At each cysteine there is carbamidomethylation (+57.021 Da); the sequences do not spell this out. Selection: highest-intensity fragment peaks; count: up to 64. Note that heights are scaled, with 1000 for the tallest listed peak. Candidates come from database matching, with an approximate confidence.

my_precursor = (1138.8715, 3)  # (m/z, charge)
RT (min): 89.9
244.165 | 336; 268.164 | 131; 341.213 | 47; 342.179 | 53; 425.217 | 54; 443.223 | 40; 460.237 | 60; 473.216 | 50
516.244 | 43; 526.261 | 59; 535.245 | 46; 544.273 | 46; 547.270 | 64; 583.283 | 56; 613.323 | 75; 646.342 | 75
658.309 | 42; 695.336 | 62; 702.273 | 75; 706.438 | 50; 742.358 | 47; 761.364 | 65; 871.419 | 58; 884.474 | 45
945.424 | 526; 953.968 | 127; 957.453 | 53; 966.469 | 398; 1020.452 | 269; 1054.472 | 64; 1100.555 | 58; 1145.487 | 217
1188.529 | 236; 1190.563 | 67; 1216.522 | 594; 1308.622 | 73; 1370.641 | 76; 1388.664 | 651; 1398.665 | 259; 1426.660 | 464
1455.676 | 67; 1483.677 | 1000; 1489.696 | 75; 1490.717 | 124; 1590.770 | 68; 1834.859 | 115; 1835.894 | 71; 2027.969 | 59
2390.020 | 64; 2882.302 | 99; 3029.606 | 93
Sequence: LRLDDEEGGCAPLGPPFTTPTGIGW(ox)DVSSEPK [favoured, 75%]
Measured neutral mass: 3413.593 Da
Fragment annotation:
244.17  y_2
460.24  y_4
547.27  y_5
646.34  y_6
761.36  y_7
1020.45  y_9
1190.56  y_11
1388.66  y_13
1489.70  y_14
1590.77  y_15
1834.86  y_17
966.47  y_18²⁺
613.32  b_5
871.42  b_7
1145.49  b_10
1216.52  b_11
1426.66  b_13
1483.68  b_14
945.42  y_8-H2O
473.22  y_8-H2O²⁺
1370.64  y_13-H2O
957.45  y_18-H2O²⁺
1188.53  a_11
1398.67  a_13
1455.68  a_14
268.16  internal PLG
342.18  internal PPF
544.27  internal PPFTT

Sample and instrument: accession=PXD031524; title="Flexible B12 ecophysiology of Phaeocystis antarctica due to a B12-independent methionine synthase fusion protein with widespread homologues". Taxon: Phaeocystis antarctica. Digestion was done with trypsin. Analysis was carried out on Q Exactive.